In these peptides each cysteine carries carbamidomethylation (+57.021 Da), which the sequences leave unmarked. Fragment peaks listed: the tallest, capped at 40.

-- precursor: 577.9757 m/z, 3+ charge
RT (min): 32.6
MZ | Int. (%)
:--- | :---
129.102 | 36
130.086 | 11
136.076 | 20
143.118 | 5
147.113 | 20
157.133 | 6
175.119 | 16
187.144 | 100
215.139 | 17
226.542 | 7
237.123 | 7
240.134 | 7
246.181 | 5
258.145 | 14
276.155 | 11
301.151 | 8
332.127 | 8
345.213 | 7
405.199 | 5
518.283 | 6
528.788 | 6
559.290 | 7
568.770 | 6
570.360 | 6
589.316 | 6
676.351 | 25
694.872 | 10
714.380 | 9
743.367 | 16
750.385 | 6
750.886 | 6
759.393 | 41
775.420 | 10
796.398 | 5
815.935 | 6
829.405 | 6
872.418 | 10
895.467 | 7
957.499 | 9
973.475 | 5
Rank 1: TIEVRDDKVSALEEK, almost certain, 99%
Modified residues: none
Molecular formula: C73H126N20O28
Error: +0.1 ppm
Protein match: S-layer protein (Ferpe_0956, H9UC23)
Protein's organism: Fervidobacterium pennivorans
Neutral mass: 1730.905 Da
Fragment matches:
- y1, 147.113
- y2, 276.155
- y3, 405.199
- y4, 518.283
- y5, 589.316
- y6, 676.351
- y7, 775.420
- y12++, 694.872
- y13++, 759.393
- y14++, 815.935
- b2, 215.139
- b6, 714.380
- b7, 829.405
- b8, 957.499
- b9++, 528.788
- y1-H2O, 129.102
- y1-NH3, 130.086
- y2-H2O, 258.145
- y13-H2O++, 750.385
- y13-NH3++, 750.886
- a2, 187.144

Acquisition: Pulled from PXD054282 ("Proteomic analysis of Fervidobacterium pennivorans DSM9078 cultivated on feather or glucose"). The origin of the sample is Fervidobacterium pennivorans DSM 9078. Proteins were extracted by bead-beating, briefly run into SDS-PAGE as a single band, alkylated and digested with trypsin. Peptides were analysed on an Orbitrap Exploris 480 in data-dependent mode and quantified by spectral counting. The sample: strain: DSM 9078; genome: CP003260. enzyme=trypsin. MS instrument: Orbitrap Exploris 480.